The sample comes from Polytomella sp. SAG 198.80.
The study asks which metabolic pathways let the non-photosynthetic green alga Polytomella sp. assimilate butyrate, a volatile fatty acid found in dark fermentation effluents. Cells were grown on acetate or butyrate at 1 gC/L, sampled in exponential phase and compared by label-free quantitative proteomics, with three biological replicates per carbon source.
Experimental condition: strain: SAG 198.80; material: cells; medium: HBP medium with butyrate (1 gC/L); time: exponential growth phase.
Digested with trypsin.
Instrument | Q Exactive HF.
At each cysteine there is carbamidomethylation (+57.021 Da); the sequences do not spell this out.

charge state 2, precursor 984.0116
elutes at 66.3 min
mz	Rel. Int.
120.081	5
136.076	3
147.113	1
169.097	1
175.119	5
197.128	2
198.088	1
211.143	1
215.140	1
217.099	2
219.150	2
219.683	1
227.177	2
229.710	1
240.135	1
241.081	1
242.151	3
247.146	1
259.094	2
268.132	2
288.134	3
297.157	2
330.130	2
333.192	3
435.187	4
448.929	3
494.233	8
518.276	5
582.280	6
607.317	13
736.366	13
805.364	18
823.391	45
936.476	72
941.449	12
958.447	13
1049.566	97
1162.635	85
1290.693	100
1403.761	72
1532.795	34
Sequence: FSAEELQLLLSEIGFDR
ID confidence: firm
Mods: none
Chemical formula: C89H139N21O29
Mass error: +2.0 ppm
Backbone bonds with an ion: 10 of 16
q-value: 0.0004
Order not shown by the fragments: F1-E4, E5-L6, G14-D16
Peaks accounted for: immonium F at 120.08, y1 at 175.12, b2-18 at 217.10, int. LL at 227.18, int. LQ at 242.15, b3-18 at 288.13, int. AEE at 330.13, b4 at 435.19, y4 at 494.23, y5 at 607.32, y6 at 736.37, b7 at 805.36, y7 at 823.39, y8 at 936.48, y9 at 1049.57, y10 at 1162.64, y11 at 1290.69